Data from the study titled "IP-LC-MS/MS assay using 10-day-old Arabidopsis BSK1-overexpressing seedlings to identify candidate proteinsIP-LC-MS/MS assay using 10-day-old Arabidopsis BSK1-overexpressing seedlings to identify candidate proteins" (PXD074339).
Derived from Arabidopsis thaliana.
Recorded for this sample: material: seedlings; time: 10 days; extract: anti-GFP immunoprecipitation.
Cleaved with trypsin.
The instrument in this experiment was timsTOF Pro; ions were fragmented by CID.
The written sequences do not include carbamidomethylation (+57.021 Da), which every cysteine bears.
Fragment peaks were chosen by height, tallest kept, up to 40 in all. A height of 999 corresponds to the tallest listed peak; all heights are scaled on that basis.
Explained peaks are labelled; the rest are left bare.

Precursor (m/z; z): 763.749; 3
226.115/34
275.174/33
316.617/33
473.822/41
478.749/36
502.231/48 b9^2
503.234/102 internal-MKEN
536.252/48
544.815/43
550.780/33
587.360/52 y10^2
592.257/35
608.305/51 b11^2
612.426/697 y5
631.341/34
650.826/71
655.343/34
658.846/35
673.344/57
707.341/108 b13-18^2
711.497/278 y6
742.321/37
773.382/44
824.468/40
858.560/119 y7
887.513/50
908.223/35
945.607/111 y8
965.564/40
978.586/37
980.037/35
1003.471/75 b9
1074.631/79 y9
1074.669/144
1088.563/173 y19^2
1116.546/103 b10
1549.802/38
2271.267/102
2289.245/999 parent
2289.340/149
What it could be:
* IGSQMKENDLVESFVPLVKR (90%)
PTMs: none | Molecular formula: C101H169N27O31S | Intensity explained: 69% | Cleavages seen: 8 of 19 | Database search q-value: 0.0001 | Protein's organism: Arabidopsis thaliana | Observed mass: 2288.225 Da | Stretches of unproven order: G2-D9, P16-R20